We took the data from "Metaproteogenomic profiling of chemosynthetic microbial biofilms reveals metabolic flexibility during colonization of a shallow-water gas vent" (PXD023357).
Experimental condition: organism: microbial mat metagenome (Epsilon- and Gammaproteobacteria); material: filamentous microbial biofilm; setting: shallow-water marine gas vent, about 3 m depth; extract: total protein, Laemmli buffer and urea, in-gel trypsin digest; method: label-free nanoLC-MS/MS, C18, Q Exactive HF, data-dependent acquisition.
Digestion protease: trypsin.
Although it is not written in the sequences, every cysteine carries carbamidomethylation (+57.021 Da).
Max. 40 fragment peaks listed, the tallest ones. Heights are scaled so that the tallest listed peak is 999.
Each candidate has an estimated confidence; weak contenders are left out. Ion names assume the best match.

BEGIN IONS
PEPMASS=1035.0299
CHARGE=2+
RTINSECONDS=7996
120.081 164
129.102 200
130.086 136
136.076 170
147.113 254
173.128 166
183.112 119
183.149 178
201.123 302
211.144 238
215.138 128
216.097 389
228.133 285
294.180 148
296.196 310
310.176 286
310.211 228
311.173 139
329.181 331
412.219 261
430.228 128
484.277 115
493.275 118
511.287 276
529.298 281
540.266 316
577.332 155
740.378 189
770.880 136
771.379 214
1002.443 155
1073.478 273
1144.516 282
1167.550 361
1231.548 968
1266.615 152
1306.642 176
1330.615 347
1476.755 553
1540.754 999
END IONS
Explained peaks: y1-H2O 129.10, y1-NH3 130.09, immonium Y 136.08, y1 147.11, a2 173.13, b2-H2O 183.11, internal PL-CO 183.15, b2 201.12, internal PL 211.14, internal TL 215.14, internal NT 216.10, internal LN 228.13, b3-H2O 296.20, y2 310.18, internal PLV 310.21, internal TLN-H2O 311.17, internal TLN 329.18, internal TLNT 430.23, b5-H2O 511.29, b5 529.30, y4 540.27, y6 740.38, y14^2 770.88, y14^2 iso1 771.38, y8 1002.44, y9 1073.48, y10 1144.52, y11-CH4SO 1167.55, y11 1231.55, y12-CH4SO 1266.62, y12 1330.62, y14-CH4SO 1476.76, y14 1540.75
First choice: VTLNTPLVSAAM(ox)DTVTEYK (0.99)
Mods: oxidation on M12
Matched intensity: 89%
Bonds covered: 11 of 18
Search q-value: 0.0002
Order taken from the database: V1-T2, L3-T5, P6-L7, M12-D13, T14-V15, T16-E17